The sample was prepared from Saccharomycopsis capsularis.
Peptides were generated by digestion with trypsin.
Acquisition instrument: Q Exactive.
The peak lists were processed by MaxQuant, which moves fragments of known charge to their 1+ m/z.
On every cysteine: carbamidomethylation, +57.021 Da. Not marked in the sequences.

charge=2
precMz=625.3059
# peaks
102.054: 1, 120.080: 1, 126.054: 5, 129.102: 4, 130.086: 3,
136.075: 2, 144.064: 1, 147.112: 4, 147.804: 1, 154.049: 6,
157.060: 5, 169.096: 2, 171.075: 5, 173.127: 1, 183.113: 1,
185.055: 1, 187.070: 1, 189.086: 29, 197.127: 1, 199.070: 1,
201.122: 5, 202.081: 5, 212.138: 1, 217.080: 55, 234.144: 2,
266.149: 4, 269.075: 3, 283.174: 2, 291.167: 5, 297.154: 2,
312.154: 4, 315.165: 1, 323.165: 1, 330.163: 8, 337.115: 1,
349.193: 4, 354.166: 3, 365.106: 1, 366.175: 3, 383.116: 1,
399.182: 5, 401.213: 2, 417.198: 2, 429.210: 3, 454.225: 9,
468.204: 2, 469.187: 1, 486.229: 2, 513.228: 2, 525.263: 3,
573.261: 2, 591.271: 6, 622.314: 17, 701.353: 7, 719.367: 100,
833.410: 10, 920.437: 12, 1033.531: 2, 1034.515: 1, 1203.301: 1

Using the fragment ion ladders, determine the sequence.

The 2+ precursor ion, m/z 625.3059, has neutral mass 1248.597 Da.

y ions in order from the C-terminus, measured from water plus a proton (19.018):
y1 147.112: +128.094 = K
y2 234.144: +87.032 = S
y3 291.167: +57.023 = G
y4 454.225: +163.058 = Y
y5 525.263: +71.038 = A
y6 622.314: +97.051 = P
y7 719.367: +97.053 = P
y8 833.410: +114.043 = N
y9 920.437: +87.027 = S
y10 1033.531: +113.094 = L/I
The gap from the last y ion to the whole peptide (MH+) is 216.07, which corresponds to a gap that could be D + T, or E + S

Take a proton (1.007) as the start and read the b series from the N-terminus:
b2 217.080: +216.073 = a gap that could be D + T, or E + S
b3 330.163: +113.083 = L/I
b4 417.198: +87.035 = S

So far the sequence reads {216.073}LSNPPAYGSK, with masses in place of the unread parts. L stands for leucine or isoleucine, which have the same mass.

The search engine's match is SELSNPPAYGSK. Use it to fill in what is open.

216.073: SE, 216.075 by calculation
Calculated mass 1248.599 Da; observed 1248.597 Da.

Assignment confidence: 0.99
Ion assignments: 102.05 immonium E | 129.10 y1-H2O | 130.09 y1-NH3 | 136.08 immonium Y | 147.11 y1 | 169.10 internal-PA | 173.13 internal-LS-CO | 183.11 internal-LS-H2O | 189.09 a2 | 199.07 b2-H2O | 201.12 internal-LS | 202.08 internal-SN | 217.08 b2 | 234.14 y2 | 266.15 internal-PPA | 291.17 y3 | 297.15 internal-LSN-H2O | 312.15 b3-H2O | 315.17 internal-LSN | 330.16 b3 | 399.18 b4-H2O | 417.20 b4 | 429.21 internal-PPAY | 454.23 y4 | 486.23 internal-PPAYG | 513.23 b5-H2O | 525.26 y5 | 573.26 internal-PPAYGS | 622.31 y6 | 701.35 y7-H2O | 719.37 y7 | 833.41 y8 | 920.44 y9 | 1033.53 y10